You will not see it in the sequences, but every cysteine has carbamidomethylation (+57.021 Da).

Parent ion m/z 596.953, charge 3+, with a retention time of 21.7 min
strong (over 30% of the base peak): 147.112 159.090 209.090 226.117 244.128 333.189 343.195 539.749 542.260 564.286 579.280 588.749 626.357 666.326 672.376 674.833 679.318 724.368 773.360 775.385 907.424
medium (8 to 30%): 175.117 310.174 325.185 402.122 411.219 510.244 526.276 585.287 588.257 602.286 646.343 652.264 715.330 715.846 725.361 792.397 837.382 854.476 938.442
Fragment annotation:
147.112	y1 +K
333.189	y2 +W
672.376	y5 +PNK
602.286	y9(2+)
773.360	y12(2+) +VQD
244.128	b2 +DK
343.195	b3 +V
837.382	b7
854.476	y7-H3PO4
674.833	y11-H3PO4(2+)
724.368	y12-H3PO4(2+)
226.117	b2-H2O
325.185	b3-H2O
510.244	b9-H3PO4(2+)
564.286	precursor-H3PO4(3+)
526.276	internal PNKW
159.090	Imm-W
ID: DKVQDNHLS[Phospho]PNKWK
Chance of being right: 99%
Other candidates: none in contention
Theoretical neutral mass: 1787.8356 Da | Bond coverage: 7 of 13 | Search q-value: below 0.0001 | Organism: Mus musculus | Precursor neutral mass: 1787.837 Da | Order taken from the database: D1-K2, Q4-D5, N6-H7, L8-S9, P10-K12
Likely also present: DGNDLHMTYK, charge 2, m/z 597.27; its peaks: y2 310.174, b4 402.122, y3 411.219, y4 542.260, b6 652.264, y5 679.318, y6 792.397, y7 907.424

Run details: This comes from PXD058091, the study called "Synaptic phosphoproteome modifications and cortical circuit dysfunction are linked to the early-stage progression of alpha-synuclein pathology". The origin of the sample is Mus musculus. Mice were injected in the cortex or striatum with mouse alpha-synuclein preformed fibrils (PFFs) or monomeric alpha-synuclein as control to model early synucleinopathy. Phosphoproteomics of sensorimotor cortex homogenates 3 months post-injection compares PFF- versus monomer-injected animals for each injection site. Digestion of the proteins employed trypsin. The spectra come from Orbitrap Fusion Lumos, and fragmentation was by HCD.